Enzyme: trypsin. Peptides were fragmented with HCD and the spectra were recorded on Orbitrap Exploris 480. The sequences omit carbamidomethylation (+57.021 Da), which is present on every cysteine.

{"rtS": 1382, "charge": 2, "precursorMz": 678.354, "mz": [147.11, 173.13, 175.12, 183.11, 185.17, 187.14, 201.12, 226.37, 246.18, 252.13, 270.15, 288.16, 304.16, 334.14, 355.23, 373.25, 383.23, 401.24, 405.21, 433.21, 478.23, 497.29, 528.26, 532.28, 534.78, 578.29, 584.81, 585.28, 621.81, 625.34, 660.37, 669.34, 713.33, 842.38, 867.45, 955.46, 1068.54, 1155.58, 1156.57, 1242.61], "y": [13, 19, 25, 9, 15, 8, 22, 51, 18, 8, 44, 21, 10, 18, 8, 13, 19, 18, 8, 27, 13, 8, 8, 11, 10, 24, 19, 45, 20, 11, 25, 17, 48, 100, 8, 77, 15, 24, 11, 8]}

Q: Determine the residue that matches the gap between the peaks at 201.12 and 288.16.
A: The gap amounts to 87.04; the matching residue is serine (S) at residue mass 87.03.

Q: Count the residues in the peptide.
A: Residue count: 12.

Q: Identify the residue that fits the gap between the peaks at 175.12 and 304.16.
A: The residue mass of glutamate (E) is 129.04, which matches the gap of 129.04.

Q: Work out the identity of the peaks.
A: a2 173.13, y1 175.12, b2-H2O 183.11, b2 201.12, b3-H2O 270.15, b3 288.16, y2 304.16, a4 373.25, b4-H2O 383.23, b4 401.24, y8 2+ 478.23, y4 528.26, y9 2+ 534.78, y10 2+ 578.29, y5 585.28, y11 2+ 621.81, parent-H2O 2+ 669.34, y6 713.33, y7 842.38, y8 955.46, y9 1068.54, y10 1155.58, y11 1242.61

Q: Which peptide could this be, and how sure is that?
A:
- LSSLLEQGSHER (prob. 90%)

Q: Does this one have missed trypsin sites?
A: It has none.

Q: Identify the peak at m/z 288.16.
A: Ion b3 is the peak at m/z 288.16: the first 3 residues (LSS), charge 1+.

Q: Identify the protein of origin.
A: Zinc finger and BTB domain-containing protein 21 (ZBTB21, Q9ULJ3), residues 731 to 742.

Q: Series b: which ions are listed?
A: b2, b3 and b4.